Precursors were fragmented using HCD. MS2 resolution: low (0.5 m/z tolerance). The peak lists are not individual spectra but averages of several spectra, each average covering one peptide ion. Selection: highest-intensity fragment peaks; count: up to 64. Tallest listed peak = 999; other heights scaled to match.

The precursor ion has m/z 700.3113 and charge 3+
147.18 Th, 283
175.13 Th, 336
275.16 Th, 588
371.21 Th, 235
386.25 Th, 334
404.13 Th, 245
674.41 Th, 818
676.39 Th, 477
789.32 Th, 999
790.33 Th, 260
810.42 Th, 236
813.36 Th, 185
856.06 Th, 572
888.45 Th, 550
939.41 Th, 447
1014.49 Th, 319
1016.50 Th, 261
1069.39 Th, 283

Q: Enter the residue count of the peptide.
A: 21 residues in total.

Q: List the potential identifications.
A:
1. ADDSSNASTSM(+15.99)QVDGAAAEKK, 99%

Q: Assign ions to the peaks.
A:
147.18 → y1
275.16 → y2
371.21 → b4-H2O
386.25 → y3-H2O
404.13 → y3
674.41 → y7
676.39 → y13++
789.32 → y8
790.33 → y8 isotope
856.06 → y17++
888.45 → y9
1014.49 → y20++
1016.50 → y10

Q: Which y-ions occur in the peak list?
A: y1, y2, y3, y7, y8, y9, y10, y13, y17 and y20.

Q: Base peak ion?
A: m/z 789.32 is identified as y8, representing the last 8 residues (DGAAAEKK), charge 1+.

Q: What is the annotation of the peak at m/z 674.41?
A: m/z 674.41 is assigned as y7, that is, the last 7 residues (GAAAEKK), charge 1+.